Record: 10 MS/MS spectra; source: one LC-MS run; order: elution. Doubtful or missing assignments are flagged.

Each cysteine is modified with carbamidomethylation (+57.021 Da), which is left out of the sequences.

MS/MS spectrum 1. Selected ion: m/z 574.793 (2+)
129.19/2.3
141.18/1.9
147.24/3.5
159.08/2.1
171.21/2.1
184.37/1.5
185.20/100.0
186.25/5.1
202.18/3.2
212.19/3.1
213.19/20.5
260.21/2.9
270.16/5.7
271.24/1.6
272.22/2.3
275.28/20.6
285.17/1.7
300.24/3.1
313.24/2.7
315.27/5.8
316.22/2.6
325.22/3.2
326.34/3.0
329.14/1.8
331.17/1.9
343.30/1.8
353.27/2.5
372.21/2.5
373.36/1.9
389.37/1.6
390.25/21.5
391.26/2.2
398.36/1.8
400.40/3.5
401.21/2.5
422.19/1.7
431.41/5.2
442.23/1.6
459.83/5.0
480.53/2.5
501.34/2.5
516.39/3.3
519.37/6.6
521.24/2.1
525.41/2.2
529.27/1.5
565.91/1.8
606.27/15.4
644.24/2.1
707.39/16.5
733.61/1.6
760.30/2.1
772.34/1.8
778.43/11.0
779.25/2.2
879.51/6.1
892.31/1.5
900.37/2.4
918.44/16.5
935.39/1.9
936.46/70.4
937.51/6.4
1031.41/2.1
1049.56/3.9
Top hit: VIGTATSEN(+0.98)GAK - 98%
Molecular formula: C47H81N13O20 | Calculated mass: 1147.5721 Da | Measured neutral mass: 1147.571 Da
Fragment ions: 129.19 y1-H2O, 147.24 y1, 185.20 a2, 213.19 b2, 270.16 b3, 275.28 y3, 353.27 b4-H2O, 372.21 y4-H2O, 390.25 y4, 391.26 y4 isotope, 501.34 y5-H2O, 519.37 y5, 606.27 y6, 707.39 y7, 778.43 y8, 779.25 y8 isotope, 879.51 y9, 918.44 y10-H2O, 936.46 y10, 937.51 y10 isotope, 1049.56 y11

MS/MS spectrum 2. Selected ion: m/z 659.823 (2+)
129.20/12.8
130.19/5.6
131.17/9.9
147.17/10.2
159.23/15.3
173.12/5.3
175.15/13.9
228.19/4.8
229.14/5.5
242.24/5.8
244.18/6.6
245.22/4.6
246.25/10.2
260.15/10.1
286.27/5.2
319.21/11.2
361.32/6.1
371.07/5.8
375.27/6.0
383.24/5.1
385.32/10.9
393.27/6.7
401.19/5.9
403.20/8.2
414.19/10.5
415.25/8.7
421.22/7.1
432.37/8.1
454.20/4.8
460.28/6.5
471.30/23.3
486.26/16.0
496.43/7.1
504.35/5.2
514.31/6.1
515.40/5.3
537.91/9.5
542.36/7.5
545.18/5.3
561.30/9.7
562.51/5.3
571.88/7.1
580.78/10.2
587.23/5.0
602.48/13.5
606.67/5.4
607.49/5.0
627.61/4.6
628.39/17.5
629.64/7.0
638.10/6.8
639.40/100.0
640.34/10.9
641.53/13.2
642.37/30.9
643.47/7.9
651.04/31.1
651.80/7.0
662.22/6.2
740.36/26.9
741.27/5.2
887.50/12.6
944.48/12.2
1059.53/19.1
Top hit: SATN(+0.98)GFTPAPQAR - 99%
Molecular formula: C56H87N17O20 | Calculated mass: 1317.6313 Da | Measured neutral mass: 1317.631 Da
Fragment ions: 131.17 a2, 159.23 b2, 175.15 y1, 228.19 y2-H2O, 229.14 y2-NH3, 242.24 b3-H2O, 246.25 y2, 260.15 b3, 375.27 b4, 414.19 b5-H2O, 432.37 b5, 454.20 y4-NH3, 471.30 y4, 542.36 y5, 561.30 b6-H2O, 580.78 y11²⁺, 639.40 y6, 640.34 y6 isotope, 651.04 precursor-H2O²⁺, 662.22 b7-H2O, 740.36 y7, 741.27 y7 isotope, 887.50 y8, 944.48 y9, 1059.53 y10

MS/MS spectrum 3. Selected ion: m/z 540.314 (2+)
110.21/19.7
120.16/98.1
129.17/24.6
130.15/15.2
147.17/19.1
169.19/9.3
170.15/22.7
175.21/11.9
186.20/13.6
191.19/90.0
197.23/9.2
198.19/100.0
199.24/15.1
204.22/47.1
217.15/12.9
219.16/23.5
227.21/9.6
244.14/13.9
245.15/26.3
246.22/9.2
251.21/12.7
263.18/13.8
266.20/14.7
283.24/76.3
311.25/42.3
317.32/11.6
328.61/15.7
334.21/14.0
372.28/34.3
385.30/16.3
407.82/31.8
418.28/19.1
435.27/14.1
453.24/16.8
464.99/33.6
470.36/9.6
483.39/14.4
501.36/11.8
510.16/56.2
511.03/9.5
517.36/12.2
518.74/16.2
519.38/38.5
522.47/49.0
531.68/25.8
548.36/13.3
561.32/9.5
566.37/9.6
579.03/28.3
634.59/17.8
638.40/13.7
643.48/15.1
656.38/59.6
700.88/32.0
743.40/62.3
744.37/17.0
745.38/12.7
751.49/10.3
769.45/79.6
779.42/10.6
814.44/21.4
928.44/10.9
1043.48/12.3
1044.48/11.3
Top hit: (+26.02)-NGIIHTTIGK - 90%
Calculated mass: 1078.6135 Da | Measured neutral mass: 1078.613 Da
Fragment ions: 110.21 imm. H, 129.17 y1-H2O, 147.17 y1, 170.15 a2, 186.20 y2-H2O, 198.19 b2, 204.22 y2, 283.24 a3, 311.25 b3, 317.32 y3, 385.30 y7²⁺, 418.28 y4, 470.36 y9²⁺, 501.36 y5-H2O, 519.38 y5, 561.32 b5, 638.40 y6-H2O, 656.38 y6, 751.49 y7-H2O, 769.45 y7

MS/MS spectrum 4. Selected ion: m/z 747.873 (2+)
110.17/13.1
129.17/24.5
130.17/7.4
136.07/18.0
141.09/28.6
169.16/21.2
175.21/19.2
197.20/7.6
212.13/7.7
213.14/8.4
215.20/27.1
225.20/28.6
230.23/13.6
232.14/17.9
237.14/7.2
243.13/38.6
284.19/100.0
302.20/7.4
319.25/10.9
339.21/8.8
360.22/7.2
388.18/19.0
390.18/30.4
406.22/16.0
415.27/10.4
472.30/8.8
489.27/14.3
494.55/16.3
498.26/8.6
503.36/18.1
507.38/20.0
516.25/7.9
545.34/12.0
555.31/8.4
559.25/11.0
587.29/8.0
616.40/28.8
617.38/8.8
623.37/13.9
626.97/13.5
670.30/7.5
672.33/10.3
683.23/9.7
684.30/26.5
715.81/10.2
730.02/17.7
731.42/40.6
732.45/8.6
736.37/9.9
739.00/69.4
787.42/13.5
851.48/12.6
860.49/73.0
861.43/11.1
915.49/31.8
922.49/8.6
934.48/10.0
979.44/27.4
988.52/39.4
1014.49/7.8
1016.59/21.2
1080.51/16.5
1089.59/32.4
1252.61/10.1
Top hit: (+26.02)-ESYTKEDLLASGR - 85%; or none of these - 15%
Calculated mass: 1493.7362 Da | Measured neutral mass: 1493.731 Da
Fragment ions: 136.07 imm. Y, 175.21 y1, 215.20 a2 or y2-NH3, 225.20 b2-H2O, 232.14 y2, 243.13 b2, 302.20 y3-NH3, 319.25 y3, 388.18 b3-H2O, 390.18 y4, 406.22 b3, 489.27 b4-H2O, 503.36 y5, 545.34 y10²⁺, 616.40 y6, 626.97 y11²⁺, 670.30 y12²⁺, 731.42 y7, 732.45 y7 isotope, 736.37 a6, 739.00 precursor-H2O²⁺, 860.49 y8, 988.52 y9, 1089.59 y10, 1252.61 y11

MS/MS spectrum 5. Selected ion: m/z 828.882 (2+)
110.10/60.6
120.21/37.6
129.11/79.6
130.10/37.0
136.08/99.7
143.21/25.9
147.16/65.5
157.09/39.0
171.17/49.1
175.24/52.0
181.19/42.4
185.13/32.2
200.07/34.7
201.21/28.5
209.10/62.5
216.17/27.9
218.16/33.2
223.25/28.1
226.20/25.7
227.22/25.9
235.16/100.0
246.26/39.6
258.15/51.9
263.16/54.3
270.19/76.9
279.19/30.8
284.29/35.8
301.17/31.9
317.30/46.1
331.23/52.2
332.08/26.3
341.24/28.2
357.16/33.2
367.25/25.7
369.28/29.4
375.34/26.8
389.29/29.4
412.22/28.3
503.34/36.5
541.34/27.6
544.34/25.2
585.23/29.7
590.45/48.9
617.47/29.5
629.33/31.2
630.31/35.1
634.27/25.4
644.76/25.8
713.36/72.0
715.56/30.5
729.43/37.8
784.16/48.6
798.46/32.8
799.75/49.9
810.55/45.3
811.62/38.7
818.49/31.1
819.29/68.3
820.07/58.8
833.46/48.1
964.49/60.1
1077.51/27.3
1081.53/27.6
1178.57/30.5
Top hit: DFSQTLMSENGEVAK with an M+1 precursor - 99%
Molecular formula: C69H110N18O27S | Calculated mass: 1654.7509 Da | Measured neutral mass: 1655.749 Da (M+1 peak)
Fragment ions: 120.21 imm. F, 129.11 y1-H2O, 147.16 y1, 218.16 y2, 235.16 a2, 263.16 b2, 317.30 y3, 503.34 y5, 617.47 y6, 819.29 precursor-H2O²⁺, 833.46 y8, 964.49 y9, 1077.51 y10, 1178.57 y11

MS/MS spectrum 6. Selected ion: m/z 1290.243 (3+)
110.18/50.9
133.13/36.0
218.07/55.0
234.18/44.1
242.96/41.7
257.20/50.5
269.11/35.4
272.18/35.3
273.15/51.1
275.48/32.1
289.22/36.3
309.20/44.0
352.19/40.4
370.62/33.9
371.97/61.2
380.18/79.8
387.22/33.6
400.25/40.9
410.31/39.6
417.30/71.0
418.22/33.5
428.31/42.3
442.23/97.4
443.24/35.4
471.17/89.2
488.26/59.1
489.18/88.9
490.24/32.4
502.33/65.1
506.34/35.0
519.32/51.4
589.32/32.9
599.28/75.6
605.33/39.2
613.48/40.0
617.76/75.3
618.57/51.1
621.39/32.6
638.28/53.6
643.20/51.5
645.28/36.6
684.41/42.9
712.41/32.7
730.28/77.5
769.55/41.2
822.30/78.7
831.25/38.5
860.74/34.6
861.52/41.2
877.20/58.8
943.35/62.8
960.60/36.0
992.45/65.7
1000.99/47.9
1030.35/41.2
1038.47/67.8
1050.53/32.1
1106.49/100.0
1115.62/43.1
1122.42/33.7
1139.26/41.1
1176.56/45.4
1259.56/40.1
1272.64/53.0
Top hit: EAGCAQLFNSPVSHIHHDDNGVTIETSEGCYHASK with an M+1 precursor - 85%; or none of these - 15%
Molecular formula: C162H243N49O58S2 | Calculated mass: 3866.7013 Da | Measured neutral mass: 3867.707 Da (M+1 peak)
Fragment ions: 110.18 imm. H, 234.18 y2, 442.23 y4, 443.24 y4 isotope, 471.17 b5-H2O, 489.18 b5, 490.24 b5 isotope, 605.33 y5, 730.28 b7, 822.30 y7, 943.35 b17²⁺, 1000.99 b18²⁺, 1038.47 y9, 1115.62 b20²⁺

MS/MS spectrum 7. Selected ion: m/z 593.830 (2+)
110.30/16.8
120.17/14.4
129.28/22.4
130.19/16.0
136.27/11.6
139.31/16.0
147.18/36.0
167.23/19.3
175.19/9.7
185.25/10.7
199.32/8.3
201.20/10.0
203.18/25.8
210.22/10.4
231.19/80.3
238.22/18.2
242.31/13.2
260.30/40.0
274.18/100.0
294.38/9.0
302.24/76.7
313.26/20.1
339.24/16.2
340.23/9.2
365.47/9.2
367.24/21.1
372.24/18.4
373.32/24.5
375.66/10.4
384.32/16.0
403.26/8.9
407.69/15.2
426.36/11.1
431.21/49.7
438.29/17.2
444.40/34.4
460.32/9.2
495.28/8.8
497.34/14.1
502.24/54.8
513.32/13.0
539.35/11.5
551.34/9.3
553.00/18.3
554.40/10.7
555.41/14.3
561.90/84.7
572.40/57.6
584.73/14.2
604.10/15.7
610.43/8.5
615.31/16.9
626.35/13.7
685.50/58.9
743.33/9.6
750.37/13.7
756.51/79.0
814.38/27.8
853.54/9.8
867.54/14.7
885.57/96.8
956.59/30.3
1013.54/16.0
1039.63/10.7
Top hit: (+26.02)-M(+15.99)GAEAIQALLK - 90%
Calculated mass: 1185.6427 Da | Measured neutral mass: 1185.645 Da
Fragment ions: 147.18 y1, 203.18 a2, 231.19 b2, 242.31 y2-H2O, 260.30 y2, 274.18 a3, 302.24 b3, 373.32 y3, 403.26 a4, 426.36 y4-H2O, 431.21 b4, 444.40 y4, 502.24 b5, 555.41 y5-NH3, 572.40 y5, 584.73 precursor-H2O²⁺, 615.31 b6, 685.50 y6, 743.33 b7, 756.51 y7, 814.38 b8, 867.54 y8-H2O, 885.57 y8, 956.59 y9, 1013.54 y10

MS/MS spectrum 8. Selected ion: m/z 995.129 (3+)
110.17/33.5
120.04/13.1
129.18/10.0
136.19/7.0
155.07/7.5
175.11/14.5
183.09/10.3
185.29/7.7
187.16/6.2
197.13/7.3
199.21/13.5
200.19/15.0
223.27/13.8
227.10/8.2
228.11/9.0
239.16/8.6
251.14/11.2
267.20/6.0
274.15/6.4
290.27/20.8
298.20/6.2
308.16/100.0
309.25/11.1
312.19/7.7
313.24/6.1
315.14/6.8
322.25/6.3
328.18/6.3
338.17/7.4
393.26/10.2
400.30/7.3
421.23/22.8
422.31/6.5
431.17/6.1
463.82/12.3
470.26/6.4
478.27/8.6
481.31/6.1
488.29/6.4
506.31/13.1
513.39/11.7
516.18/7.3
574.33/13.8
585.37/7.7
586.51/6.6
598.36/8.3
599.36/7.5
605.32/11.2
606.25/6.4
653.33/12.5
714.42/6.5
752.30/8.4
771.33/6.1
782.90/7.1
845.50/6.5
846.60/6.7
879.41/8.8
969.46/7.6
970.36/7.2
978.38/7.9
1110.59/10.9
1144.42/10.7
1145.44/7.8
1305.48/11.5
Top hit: GLHIPAVTHVFNYDLPDDCEDYVHR with an M+1 precursor - 65%; or GLHIPAVTHVFN(+0.98)YDLPDDCEDYVHR - 15%; or none of these - 20%
Measured neutral mass: 2982.365 Da (M+1 peak)
Fragment ions for the first candidate: 110.17 imm. H, 120.04 imm. F, 136.19 imm. Y, 175.11 y1, 308.16 b3, 312.19 y2, 393.26 y3-H2O or a4, 421.23 b4, 422.31 b4 isotope, 463.82 b9²⁺, 513.39 b10²⁺, 574.33 y4, 653.33 y10²⁺ or y15³⁺, 782.90 b14²⁺, 879.41 b16-NH3²⁺ or b16-H2O²⁺, 978.38 y7, 1305.48 y10

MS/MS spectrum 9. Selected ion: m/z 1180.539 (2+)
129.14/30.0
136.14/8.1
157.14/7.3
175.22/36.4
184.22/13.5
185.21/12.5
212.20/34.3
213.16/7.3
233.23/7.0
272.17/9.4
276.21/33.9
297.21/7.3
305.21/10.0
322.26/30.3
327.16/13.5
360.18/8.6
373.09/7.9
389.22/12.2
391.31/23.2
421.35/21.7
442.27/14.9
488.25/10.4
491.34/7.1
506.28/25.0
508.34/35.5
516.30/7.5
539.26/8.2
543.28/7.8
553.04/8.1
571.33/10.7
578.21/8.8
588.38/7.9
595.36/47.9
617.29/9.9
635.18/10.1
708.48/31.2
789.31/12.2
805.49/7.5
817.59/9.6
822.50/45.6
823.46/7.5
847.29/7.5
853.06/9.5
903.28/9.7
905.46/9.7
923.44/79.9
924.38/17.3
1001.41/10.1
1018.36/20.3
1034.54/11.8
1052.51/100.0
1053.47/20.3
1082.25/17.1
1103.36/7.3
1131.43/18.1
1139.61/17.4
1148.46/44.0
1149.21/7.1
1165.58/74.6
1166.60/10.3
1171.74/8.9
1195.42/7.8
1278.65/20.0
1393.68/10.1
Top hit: M(+15.99)KDDEW(+31.99)NDIIETNLSSVFR - 60%; or M(+15.99)KDDEW(+31.99)NDILETNLSSVFR - 30%
Measured neutral mass: 2359.063 Da
Fragment ions for the first candidate: 157.14 y1-H2O, 175.22 y1, 276.21 b2, 305.21 y2-NH3, 322.26 y2, 373.09 b3-H2O, 391.31 b3, 421.35 y3, 488.25 b4-H2O, 491.34 y4-NH3, 506.28 b4, 508.34 y4, 595.36 y5, 617.29 b5-H2O, 635.18 b5, 708.48 y6, 805.49 y7-NH3, 822.50 y7, 823.46 y7 isotope, 905.46 y8-H2O, 923.44 y8, 924.38 y8 isotope, 1052.51 y9, 1053.47 y9 isotope, 1165.58 y10, 1166.60 y10 isotope, 1171.74 precursor-H2O²⁺, 1195.42 b9, 1278.65 y11, 1393.68 y12

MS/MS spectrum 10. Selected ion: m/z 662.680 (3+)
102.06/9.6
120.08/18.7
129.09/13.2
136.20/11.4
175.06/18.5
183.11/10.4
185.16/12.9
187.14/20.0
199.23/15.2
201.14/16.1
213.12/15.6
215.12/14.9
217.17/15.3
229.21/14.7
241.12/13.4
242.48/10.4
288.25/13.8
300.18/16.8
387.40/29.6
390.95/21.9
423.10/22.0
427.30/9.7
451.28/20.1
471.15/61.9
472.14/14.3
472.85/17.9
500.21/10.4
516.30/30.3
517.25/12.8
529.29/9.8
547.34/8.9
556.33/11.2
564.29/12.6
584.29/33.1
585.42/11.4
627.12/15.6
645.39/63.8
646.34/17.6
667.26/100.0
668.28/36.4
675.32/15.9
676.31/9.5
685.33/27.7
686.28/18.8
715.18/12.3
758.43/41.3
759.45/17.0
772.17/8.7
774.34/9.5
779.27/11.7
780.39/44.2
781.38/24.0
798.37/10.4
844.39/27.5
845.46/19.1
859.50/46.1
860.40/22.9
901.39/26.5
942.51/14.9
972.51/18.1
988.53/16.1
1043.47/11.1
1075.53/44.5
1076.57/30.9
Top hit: (+26.02)-VDDDLTLLSETLEEVLR - 80%; or none of these - 20%
Measured neutral mass: 1985.018 Da
Fragment ions: 175.06 y1, 213.12 a2, 241.12 b2, 288.25 y2, 387.40 y3, 471.15 b4, 472.14 b4 isotope, 500.21 b9²⁺, 516.30 y4, 517.25 y4 isotope, 564.29 b10²⁺, 584.29 b5, 585.42 b5 isotope, 645.39 y5, 646.34 y5 isotope, 667.26 b6-H2O, 668.28 b6-H2O isotope, 685.33 b6, 758.43 y6, 759.45 y6 isotope, 780.39 b7-H2O, 781.38 b7-H2O isotope, 798.37 b7, 859.50 y7, 860.40 y7 isotope, 988.53 y8, 1075.53 y9, 1076.57 y9 isotope

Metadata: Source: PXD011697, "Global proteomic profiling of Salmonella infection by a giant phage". The sample is from Salmonella phage SPN3US. Experimental condition: material: cells; medium: M9CA medium with glucose. For digestion, trypsin was used. The spectra were recorded on Orbitrap Fusion Lumos. Expect fragment mass errors of up to 0.5 m/z.